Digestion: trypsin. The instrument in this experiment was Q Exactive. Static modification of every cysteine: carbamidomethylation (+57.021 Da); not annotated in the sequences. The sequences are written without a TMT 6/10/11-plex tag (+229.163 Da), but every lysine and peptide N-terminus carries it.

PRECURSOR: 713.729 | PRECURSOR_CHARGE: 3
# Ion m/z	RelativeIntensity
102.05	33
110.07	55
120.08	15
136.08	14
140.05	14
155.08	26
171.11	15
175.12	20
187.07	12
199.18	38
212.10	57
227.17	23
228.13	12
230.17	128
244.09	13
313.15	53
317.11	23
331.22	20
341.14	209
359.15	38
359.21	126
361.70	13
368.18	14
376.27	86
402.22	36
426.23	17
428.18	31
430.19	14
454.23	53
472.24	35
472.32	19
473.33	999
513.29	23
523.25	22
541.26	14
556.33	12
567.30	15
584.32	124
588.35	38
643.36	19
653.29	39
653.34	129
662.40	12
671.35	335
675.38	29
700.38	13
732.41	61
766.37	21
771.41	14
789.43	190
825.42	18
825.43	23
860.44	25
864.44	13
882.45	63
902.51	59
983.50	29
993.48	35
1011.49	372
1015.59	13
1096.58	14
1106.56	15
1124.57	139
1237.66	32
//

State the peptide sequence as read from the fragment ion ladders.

The precursor sits at m/z 713.729 with charge 3+, so the neutral mass is 2138.165 Da.

Stepping through the y ions from the C-terminus, beginning from water plus a proton (19.018):
y1 376.27: +357.25 = K(+229.16)
y2 473.33: +97.06 = P
y3 588.35: +115.02 = D
y4 675.38: +87.03 = S
y5 732.41: +57.03 = G
y6 789.43: +57.02 = G
y7 902.51: +113.08 = L/I
y8 1015.59: +113.08 = L/I
Remaining mass between the last y ion and MH+: 1123.58 = an open gap

Reading from the N-terminal end, the b series starts at a proton (1.007):
b1 359.21: +358.20 = E with the terminal +229.16
b3 513.29: +154.08 = a gap that fits G + P (order open)
b4 584.32: +71.03 = A
b5 671.35: +87.03 = S
b7 825.43: +154.08 = a gap that fits G + P (order open)
b8 882.45: +57.02 = G
b9 1011.49: +129.04 = E
b10 1124.57: +113.08 = L/I
b11 1237.66: +113.09 = L/I

So far the sequence reads E<154.08>AS<154.08>GELLLGGSDPK, with masses in place of the unread parts. Leu and Ile weigh the same, so both are written L.

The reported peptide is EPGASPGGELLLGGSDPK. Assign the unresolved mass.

154.08: PG, 154.074 by calculation
154.08: PG, 154.074 by calculation
Total: 2138.162 Da calculated, 2138.165 Da from the precursor.

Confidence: 99%
Ion assignments: 376.27 = y1 | 473.33 = y2 | 588.35 = y3 | 675.38 = y4 | 732.41 = y5 | 789.43 = y6 | 902.51 = y7 | 1015.59 = y8 | 359.21 = b1 | 513.29 = b3 | 584.32 = b4 | 671.35 = b5 | 825.43 = b7 | 882.45 = b8 | 1011.49 = b9 | 1124.57 = b10 | 1237.66 = b11 | 771.41 = y6-18 | 556.33 = y9-17^2+ | 653.34 = b5-18 | 864.44 = b8-18 | 993.48 = b9-18 | 1106.56 = b10-18 | 331.22 = a1 | 643.36 = a5 | 983.50 = a9 | 1096.58 = a10 | 155.08 = internal PG | 171.11 = internal LG | 187.07 = internal GE | 199.18 = internal LL-28 | 212.10 = internal PGG | 227.17 = internal LL | 228.13 = internal LGG | 244.09 = internal GGE | 313.15 = internal PGAS | 317.11 = internal GGSD | 341.14 = internal PGGE | 454.23 = internal PGGEL | 102.05 = imm(E) | 230.17 = whole tag